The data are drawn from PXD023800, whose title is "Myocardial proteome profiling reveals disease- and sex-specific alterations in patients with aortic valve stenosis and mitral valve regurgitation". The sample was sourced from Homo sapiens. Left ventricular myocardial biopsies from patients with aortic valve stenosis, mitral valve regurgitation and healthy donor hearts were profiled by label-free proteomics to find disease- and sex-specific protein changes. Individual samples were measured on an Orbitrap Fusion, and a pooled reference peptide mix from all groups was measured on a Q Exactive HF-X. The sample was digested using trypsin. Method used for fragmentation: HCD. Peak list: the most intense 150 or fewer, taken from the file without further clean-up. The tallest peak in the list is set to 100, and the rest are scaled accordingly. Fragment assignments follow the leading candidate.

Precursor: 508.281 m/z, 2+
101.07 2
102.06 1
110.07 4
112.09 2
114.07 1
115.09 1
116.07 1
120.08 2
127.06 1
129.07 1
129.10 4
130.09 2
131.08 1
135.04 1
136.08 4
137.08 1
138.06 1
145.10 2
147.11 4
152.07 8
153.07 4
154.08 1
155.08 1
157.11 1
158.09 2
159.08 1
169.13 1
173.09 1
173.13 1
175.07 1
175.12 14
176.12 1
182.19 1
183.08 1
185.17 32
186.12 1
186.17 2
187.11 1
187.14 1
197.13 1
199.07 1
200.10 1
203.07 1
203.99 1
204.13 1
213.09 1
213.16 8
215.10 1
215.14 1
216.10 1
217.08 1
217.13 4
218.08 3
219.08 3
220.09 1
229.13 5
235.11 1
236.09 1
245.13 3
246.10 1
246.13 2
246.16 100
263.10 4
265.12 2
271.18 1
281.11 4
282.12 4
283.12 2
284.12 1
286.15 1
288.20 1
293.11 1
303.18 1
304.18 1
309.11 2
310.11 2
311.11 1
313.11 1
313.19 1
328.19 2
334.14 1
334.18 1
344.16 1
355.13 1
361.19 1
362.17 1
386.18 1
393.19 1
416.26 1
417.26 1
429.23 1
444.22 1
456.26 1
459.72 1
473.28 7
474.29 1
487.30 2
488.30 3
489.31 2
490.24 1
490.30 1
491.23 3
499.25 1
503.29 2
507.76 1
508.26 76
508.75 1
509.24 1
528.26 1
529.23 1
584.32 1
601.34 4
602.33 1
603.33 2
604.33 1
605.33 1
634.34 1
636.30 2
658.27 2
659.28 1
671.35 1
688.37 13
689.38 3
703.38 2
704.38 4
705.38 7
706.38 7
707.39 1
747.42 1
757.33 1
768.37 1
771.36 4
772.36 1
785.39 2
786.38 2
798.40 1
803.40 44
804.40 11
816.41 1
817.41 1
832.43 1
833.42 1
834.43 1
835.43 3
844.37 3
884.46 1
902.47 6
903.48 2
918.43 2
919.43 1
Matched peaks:
* 175.12 = y1+
* 288.20 = y2+
* 416.26 = y3+
* 473.28 = y4+
* 601.34 = y5+
* 688.37 = y6+
* 803.40 = y7+
* 902.47 = y8+
* 213.16 = b2+
* 328.19 = b3+
* 157.11 = y1-H2O+
* 158.09 = y1-NH3+
* 271.18 = y2-NH3+
* 456.26 = y4-NH3+
* 584.32 = y5-NH3+
* 671.35 = y6-NH3+
* 785.39 = y7-H2O+
* 786.38 = y7-NH3+
* 884.46 = y8-H2O+
* 185.17 = a2+
* 101.07 = immonium Q
* 112.09 = immonium R-NH3
* 176.12 = y1+ isotope
* 186.17 = a2+ isotope
* 474.29 = y4+ isotope
* 689.38 = y6+ isotope
* 804.40 = y7+ isotope
* 903.48 = y8+ isotope
Top hit: LVN[Deamidated]SQGQLR (confidence 99%)
PTMs: deamidation on N3
Formula: C42H74N14O15
Explained intensity: 31%
Protein match: Haloacid dehalogenase-like hydrolase domain-containing 5 (HDHD5, Q9BXW7)
Residues: 74-82